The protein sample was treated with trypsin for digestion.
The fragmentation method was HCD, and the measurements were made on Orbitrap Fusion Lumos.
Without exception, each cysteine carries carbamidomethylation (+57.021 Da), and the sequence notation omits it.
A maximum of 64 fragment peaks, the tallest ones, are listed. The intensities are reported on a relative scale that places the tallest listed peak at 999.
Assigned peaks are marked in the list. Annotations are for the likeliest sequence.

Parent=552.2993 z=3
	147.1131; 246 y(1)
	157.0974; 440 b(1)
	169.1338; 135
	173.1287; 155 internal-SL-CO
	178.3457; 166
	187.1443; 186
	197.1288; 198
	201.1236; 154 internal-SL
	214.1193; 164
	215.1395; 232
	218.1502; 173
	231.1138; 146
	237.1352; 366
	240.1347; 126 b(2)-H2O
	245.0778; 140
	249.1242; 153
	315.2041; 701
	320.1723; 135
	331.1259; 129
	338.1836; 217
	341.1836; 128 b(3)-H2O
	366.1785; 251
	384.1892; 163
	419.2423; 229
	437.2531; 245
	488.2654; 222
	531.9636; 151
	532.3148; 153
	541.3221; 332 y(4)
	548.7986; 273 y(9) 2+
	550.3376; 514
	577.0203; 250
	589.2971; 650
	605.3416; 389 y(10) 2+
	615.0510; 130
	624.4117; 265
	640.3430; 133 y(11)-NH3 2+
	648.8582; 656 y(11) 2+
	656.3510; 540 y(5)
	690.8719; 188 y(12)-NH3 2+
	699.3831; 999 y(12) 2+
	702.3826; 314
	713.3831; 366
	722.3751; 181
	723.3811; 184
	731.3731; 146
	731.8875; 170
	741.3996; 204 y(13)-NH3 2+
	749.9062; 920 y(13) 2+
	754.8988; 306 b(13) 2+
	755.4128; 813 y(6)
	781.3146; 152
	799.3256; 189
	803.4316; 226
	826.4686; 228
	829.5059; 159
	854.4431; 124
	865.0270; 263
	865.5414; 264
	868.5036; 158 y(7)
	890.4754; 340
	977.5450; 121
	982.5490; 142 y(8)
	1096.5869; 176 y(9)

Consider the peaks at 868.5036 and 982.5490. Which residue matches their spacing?
Taking the difference yields 114.0454, in agreement with asparagine (N), residue mass 114.0429.

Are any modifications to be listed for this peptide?
Yep: carbamylation on the N-terminus.

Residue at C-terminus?
K, that is, lysine.

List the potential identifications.
1. [Carbamyl]-LTTSLNNLVDTHRK | 90%

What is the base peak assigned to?
m/z 699.3831 is assigned as y(12) 2+, that is, the last 12 residues (TSLNNLVDTHRK), charge 2+.

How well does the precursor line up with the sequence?
By calculation the m/z is 552.3006, which means an error of -2.3 ppm.